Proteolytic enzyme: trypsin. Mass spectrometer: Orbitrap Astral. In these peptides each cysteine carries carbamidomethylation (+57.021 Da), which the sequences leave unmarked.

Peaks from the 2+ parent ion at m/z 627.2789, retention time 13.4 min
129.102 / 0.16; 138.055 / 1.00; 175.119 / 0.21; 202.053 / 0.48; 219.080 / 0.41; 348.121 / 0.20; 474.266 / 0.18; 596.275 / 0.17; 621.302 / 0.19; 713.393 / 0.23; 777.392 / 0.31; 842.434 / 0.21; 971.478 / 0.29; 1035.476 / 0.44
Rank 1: AM[Oxidation]EEGVM[Oxidation]AVER
ID confidence: confident
Next best: none
Elemental formula: C49H84N14O20S2
Error: +0.4 ppm
Explained intensity: 60%
Bonds covered: 6 of 10
Measured neutral mass: 1252.543 Da
Order taken from the database: A1-M2, G5-V6, A8-E10
Peak labels: 175.119 y1, 219.080 b2, 348.121 b3, 474.266 y4, 621.302 y5, 713.393 y7-CH4SO, 777.392 y7, 842.434 y8-CH4SO, 971.478 y9-CH4SO, 1035.476 y9